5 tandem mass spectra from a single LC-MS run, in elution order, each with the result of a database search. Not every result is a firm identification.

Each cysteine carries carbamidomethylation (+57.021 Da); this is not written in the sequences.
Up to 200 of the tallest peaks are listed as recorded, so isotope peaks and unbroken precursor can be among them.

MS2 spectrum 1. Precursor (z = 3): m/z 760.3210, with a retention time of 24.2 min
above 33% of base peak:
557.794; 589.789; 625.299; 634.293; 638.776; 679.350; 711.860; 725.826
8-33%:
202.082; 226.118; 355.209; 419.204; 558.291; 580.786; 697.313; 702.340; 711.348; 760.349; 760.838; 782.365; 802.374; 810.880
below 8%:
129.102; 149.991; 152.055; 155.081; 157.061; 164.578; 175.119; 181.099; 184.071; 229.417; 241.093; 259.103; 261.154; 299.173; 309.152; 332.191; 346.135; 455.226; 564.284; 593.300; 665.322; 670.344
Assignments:
ion	m/z
y2	261.154
y3	332.191
y5	564.284
y6	665.322
y7	802.374
y12^2	634.293
b2	202.082
b3	259.103
b4	346.135
y1-H2O	129.102
y14-H3PO4^2	697.313
y15-H3PO4^2	725.826
y16-H3PO4^2	782.365
y17-H3PO4^2	810.880
b2-H2O	184.071
b3-H2O	241.093
internal QGL	299.173
Putative IDs:
1. NSGSSQGLGGS[+79.9663]PGSHSHTTMANK (0.90)
Molecular formula: C86H140N31O38PS; Precursor error: -1.0 ppm; Measured neutral mass: 2277.941 Da

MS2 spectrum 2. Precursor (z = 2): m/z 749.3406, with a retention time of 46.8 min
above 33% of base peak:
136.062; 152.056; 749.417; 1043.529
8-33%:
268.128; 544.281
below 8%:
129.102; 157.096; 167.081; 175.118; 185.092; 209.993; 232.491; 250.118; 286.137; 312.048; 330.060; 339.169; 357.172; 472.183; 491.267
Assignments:
ion	m/z
y1	175.118
y5	544.281
b2	185.092
b3	286.137
b4	357.172
y10-H3PO4	1043.529
b2-H2O	167.081
b3-H2O	268.128
b4-H2O	339.169
a2	157.096
Putative IDs:
1. SPTAPSVFS[+79.9663]PTGNR (0.75)
2. SPTAPS[+79.9663]VFSPTGNR (0.15)
Measured neutral mass: 1496.667 Da

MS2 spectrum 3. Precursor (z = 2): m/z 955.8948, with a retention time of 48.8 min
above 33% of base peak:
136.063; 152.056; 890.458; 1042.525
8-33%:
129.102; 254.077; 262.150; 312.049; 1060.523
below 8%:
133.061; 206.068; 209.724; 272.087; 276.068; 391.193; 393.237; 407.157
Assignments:
ion	m/z
y2	262.150
y3	391.193
y8	890.458
b2	276.068
y10-H3PO4	1060.523
Putative IDs:
1. DCSYGAVTS[+79.9663]PTSTLESR (0.75)
2. DCSYGAVT[+79.9663]SPTSTLESR (0.15)
Measured neutral mass: 1909.775 Da

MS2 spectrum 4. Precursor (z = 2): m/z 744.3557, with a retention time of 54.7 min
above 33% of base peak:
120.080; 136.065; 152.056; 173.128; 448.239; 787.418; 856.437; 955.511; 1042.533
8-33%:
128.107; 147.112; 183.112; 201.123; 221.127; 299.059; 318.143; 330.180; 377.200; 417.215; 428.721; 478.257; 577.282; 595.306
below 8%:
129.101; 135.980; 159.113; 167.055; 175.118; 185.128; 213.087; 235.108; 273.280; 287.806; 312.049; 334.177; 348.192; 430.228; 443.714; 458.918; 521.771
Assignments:
ion	m/z
y1	147.112
y3	377.200
y4	448.239
y5	577.282
y7	787.418
b2	201.123
b3	348.192
y1-H2O	129.101
y4-H2O	430.228
y8-H3PO4	856.437
y8-H3PO4^2	428.721
y9-H3PO4	955.511
y9-H3PO4^2	478.257
y10-H3PO4	1042.533
y10-H3PO4^2	521.771
y11-H3PO4^2	595.306
b2-H2O	183.112
b3-H2O	330.180
b4-H2O	417.215
a2	173.128
internal FS	235.108
internal FSV	334.177
immonium F	120.080
Putative IDs:
1. VTFSVS[+79.9663]PIEATEK (0.99)
Molecular formula: C63H103N14O25P; Precursor error: +0.8 ppm; Measured neutral mass: 1486.697 Da

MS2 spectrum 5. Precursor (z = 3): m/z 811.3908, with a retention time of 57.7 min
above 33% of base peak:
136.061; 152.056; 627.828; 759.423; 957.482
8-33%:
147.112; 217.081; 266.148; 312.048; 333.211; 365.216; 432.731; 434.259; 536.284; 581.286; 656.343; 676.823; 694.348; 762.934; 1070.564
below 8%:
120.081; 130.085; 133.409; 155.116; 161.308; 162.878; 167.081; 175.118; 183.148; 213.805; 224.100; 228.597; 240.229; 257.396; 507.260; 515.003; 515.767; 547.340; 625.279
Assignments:
ion	m/z
y1	147.112
y3	333.211
y4	434.259
y5	547.340
y7	759.423
y12^2	676.823
b2	217.081
b6	581.286
y1-NH3	130.085
y9-H3PO4	957.482
y10-H3PO4	1070.564
y12-H3PO4^2	627.828
y13-H3PO4^2	656.343
internal PPA	266.148
internal PPAV	365.216
internal PPAVNG	536.284
Putative IDs:
1. TDPPAVNGASLGPSIS[+79.9663]EPDLTSVK (0.90)
Molecular formula: C101H167N26O41P; Precursor error: -0.6 ppm; Measured neutral mass: 2431.151 Da

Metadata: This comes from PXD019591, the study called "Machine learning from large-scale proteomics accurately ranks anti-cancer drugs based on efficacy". The biological source of the sample is Homo sapiens. Sample details: material: cancer cell line. Cleaved with trypsin. Data were collected on Q Exactive Plus.